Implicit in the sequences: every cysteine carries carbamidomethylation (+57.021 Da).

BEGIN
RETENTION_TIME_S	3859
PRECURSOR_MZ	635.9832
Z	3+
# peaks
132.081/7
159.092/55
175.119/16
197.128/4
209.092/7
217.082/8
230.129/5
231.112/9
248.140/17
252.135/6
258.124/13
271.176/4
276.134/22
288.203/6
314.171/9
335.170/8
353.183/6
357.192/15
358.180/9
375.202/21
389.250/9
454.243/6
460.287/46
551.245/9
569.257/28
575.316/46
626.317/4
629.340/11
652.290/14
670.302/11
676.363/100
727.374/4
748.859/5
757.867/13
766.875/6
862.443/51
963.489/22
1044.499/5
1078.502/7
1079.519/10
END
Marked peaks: {"y1": 175.119, "y2": 288.203, "y3": 389.250, "y4": 460.287, "y5": 575.316, "y6": 676.363, "y7": 862.443, "y8": 963.489, "b2": 276.134, "b3": 375.202, "b7": 727.374, "b10": 1044.499, "y2-NH3": 271.176, "b2-H2O": 258.124, "b3-H2O": 357.192, "b4-H2O": 454.243, "a2": 248.140, "VP internal": 197.128, "TD internal": 217.082, "PPG internal": 252.135, "PPGT internal": 353.183, "PPGTTD internal": 569.257, "imm. W": 159.092}
Sequences that fit:
1) QFVPPGTTDTWTDATLR (prob. 99%)
PTMs: none | Molecular formula: C85H128N22O28 | Calculated mass: 1904.9268 Da | Cleavages seen: 11 of 16 | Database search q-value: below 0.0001 | Taxon: Sordaria macrospora | Order not fixed by the main ion series: Q1-F2, P4-T7, T8-D9

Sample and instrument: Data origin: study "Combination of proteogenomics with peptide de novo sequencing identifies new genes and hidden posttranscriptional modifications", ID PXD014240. The sample is from Sordaria macrospora. Sample details: strain: R19027 (wild type); genotype: wild type; genome: PRJNA391581; material: mycelium; time: 7 days; medium: BMM liquid medium; method: trypsin digestion, pH 8. Enzyme: trypsin.